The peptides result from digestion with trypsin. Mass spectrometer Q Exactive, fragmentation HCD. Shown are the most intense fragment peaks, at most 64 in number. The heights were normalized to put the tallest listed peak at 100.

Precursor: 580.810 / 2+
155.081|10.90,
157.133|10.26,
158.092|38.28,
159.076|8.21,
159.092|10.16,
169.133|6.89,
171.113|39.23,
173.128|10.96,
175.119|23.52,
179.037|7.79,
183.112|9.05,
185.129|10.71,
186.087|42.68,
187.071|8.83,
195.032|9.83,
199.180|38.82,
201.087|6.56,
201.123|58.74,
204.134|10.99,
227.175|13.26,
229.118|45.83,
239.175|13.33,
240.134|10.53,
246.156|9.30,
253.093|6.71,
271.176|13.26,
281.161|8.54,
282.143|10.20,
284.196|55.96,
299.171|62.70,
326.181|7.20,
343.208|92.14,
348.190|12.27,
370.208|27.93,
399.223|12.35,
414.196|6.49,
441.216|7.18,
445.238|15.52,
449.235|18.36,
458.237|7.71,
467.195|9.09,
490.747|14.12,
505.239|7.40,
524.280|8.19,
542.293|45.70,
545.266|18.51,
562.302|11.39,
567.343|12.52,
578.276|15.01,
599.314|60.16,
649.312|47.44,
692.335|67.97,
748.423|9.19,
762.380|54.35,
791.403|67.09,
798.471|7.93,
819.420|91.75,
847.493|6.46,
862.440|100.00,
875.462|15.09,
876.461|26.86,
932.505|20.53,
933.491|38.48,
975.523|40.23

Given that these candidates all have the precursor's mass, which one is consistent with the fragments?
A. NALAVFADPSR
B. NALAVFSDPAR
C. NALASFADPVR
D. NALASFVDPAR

Select B (NALAVFSDPAR). Count of matched b and y ions: 9 for A, 12 for B, 7 for C and 10 for D.

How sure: 0.90
Peak annotations:
157.133,internal AL-CO
158.092,a(2)
175.119,y(1)
185.129,internal AL
186.087,b(2)
246.156,y(2)
271.176,a(3)
281.161,b(3)-H2O
282.143,b(3)-NH3
299.171,b(3)
326.181,y(3)-NH3
343.208,y(3)
370.208,b(4)
458.237,y(4)
545.266,y(5)
599.314,b(6)-NH3
692.335,y(6)
791.403,y(7)
862.440,y(8)
975.523,y(9)
Apparently also in the isolation window: GILLYGPPGSGK (2+, m/z 579.83): b(2) 171.113, y(2) 204.134, b(3) 284.196, y(4) 348.190, y(5) 445.238, y(6) 542.293, y(8) 762.380, y(9) 875.462